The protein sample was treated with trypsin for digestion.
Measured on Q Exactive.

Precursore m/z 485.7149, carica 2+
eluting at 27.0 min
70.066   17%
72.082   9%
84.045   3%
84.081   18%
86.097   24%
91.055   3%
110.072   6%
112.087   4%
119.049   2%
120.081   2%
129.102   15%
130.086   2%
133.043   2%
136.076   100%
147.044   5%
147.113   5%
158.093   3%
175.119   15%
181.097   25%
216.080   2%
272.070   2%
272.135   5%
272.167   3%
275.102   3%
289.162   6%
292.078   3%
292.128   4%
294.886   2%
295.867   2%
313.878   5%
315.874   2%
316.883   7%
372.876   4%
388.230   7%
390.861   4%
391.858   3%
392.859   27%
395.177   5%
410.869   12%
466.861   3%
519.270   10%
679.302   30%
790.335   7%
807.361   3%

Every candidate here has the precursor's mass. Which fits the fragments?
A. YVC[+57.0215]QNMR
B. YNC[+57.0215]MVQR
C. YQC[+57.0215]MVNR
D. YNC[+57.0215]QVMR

YQC[+57.0215]MVNR, candidate C.

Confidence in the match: very high, 99%
Assigned peaks: 72.082 = imm(V), 84.045 = imm(Q-NH3), 112.087 = imm(R-NH3), 133.043 = imm(C(cam)), 136.076 = imm(Y), 158.093 = y1-NH3, 175.119 = y1, 272.135 = y2-NH3, 275.102 = b2-NH3, 289.162 = y2, 292.078 = int. C[+57.0215]M, 292.128 = b2, 388.230 = y3, 519.270 = y4, 679.302 = y5, 790.335 = y6-NH3, 807.361 = y6